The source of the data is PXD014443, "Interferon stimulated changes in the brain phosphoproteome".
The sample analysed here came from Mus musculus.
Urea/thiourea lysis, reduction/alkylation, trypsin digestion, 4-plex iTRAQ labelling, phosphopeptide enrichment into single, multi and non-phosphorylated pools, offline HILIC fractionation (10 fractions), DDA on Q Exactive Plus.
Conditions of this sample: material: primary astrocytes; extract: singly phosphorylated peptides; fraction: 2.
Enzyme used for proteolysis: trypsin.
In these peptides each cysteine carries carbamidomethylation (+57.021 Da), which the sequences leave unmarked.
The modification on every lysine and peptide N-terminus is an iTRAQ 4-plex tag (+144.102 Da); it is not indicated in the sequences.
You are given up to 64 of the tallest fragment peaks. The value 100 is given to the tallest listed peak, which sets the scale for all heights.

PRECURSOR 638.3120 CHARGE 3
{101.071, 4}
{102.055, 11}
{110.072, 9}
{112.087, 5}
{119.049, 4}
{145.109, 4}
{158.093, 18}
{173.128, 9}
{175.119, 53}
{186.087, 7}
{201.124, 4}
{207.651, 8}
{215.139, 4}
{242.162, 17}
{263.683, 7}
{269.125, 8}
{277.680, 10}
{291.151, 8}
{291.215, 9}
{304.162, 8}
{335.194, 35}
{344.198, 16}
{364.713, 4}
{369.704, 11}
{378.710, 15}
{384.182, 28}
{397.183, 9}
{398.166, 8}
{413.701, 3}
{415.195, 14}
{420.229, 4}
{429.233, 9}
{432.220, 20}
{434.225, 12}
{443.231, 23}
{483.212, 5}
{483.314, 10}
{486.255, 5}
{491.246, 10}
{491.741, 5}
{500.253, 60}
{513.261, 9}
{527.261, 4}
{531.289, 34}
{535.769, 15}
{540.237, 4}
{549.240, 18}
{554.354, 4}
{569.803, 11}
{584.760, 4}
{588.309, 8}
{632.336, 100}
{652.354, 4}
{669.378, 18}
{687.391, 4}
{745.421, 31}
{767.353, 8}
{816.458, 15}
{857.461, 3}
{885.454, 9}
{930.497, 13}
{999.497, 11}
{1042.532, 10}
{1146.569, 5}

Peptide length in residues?
The peptide has 15 residues.

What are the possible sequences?
1. LRS[+79.9663]ADSENALTVQER: almost certain

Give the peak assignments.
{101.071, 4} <imm. Q>
{102.055, 11} <imm. E>
{110.072, 9} <unassigned>
{112.087, 5} <imm. R-NH3>
{119.049, 4} <unassigned>
{145.109, 4} <whole tag>
{158.093, 18} <y_1-NH3+>
{173.128, 9} <internal TV-CO>
{175.119, 53} <y_1+>
{186.087, 7} <internal NA>
{201.124, 4} <internal TV>
{207.651, 8} <b_2++>
{215.139, 4} <internal LT>
{242.162, 17} <b_3-H3PO4++>
{263.683, 7} <unassigned>
{269.125, 8} <unassigned>
{277.680, 10} <b_4-H3PO4++>
{291.151, 8} <b_3++>
{291.215, 9} <unassigned>
{304.162, 8} <y_2+>
{335.194, 35} <b_5-H3PO4++>
{344.198, 16} <unassigned>
{364.713, 4} <unassigned>
{369.704, 11} <unassigned>
{378.710, 15} <b_6-H3PO4++>
{384.182, 28} <b_5++>
{397.183, 9} <unassigned>
{398.166, 8} <unassigned>
{413.701, 3} <unassigned>
{415.195, 14} <y_3-NH3+>
{420.229, 4} <unassigned>
{429.233, 9} <unassigned>
{432.220, 20} <y_3+>
{434.225, 12} <unassigned>
{443.231, 23} <b_7-H3PO4++>
{483.212, 5} <b_7-H2O++>
{483.314, 10} <b_3-H3PO4+>
{486.255, 5} <unassigned>
{491.246, 10} <unassigned>
{491.741, 5} <unassigned>
{500.253, 60} <b_8-H3PO4++>
{513.261, 9} <unassigned>
{527.261, 4} <unassigned>
{531.289, 34} <y_4+>
{535.769, 15} <b_9-H3PO4++>
{540.237, 4} <b_8-H2O++>
{549.240, 18} <b_8++>
{554.354, 4} <b_4-H3PO4+>
{569.803, 11} <unassigned>
{584.760, 4} <b_9++>
{588.309, 8} <unassigned>
{632.336, 100} <y_5+>
{652.354, 4} <unassigned>
{669.378, 18} <b_5-H3PO4+>
{687.391, 4} <unassigned>
{745.421, 31} <y_6+>
{767.353, 8} <b_5+>
{816.458, 15} <y_7+>
{857.461, 3} <unassigned>
{885.454, 9} <b_7-H3PO4+>
{930.497, 13} <y_8+>
{999.497, 11} <b_8-H3PO4+>
{1042.532, 10} <unassigned>
{1146.569, 5} <y_10+>

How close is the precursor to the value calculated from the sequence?
The theoretical m/z is 638.3130, which gives an error of -1.6 ppm.